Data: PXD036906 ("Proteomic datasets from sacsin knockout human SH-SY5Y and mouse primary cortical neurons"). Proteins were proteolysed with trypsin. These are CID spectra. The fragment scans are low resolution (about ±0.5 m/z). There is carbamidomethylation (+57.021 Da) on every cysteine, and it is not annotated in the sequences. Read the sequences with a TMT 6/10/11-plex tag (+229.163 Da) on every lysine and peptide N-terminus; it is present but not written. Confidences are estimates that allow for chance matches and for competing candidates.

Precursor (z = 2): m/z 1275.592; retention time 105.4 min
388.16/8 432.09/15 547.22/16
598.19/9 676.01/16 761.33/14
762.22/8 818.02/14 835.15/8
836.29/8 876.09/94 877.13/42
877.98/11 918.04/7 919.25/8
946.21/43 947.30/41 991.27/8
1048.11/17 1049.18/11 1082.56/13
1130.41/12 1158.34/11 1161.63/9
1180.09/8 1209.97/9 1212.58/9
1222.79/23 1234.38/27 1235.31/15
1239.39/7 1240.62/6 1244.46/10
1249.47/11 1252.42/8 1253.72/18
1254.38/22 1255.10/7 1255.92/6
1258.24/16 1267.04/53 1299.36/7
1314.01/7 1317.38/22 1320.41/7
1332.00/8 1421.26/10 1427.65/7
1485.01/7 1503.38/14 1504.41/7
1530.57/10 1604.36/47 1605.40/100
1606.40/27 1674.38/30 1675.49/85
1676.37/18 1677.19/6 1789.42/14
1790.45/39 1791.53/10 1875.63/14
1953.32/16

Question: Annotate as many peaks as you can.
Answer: 432.09 = y3, 547.22 = y4, 676.01 = y5, 876.09 = y7, 991.27 = y8, 1048.11 = y9, 1234.38 = y10, 1604.36 = y13, 1789.42 = y15, 388.16 = b2, 598.19 = b4, 761.33 = b5, 818.02 = b6, 946.21 = b7, 1130.41 = b9, 1674.38 = b13, 1299.36 = b10-NH3, 762.22 = b5 isotope, 877.13 = y7 isotope, 1049.18 = y9 isotope, 1235.31 = y10 isotope

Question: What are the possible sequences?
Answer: GTPLYGQPSWWGDAEEDEQR, 0.99

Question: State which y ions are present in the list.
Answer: y3, y4, y5, y7, y8, y9, y10, y13 and y15.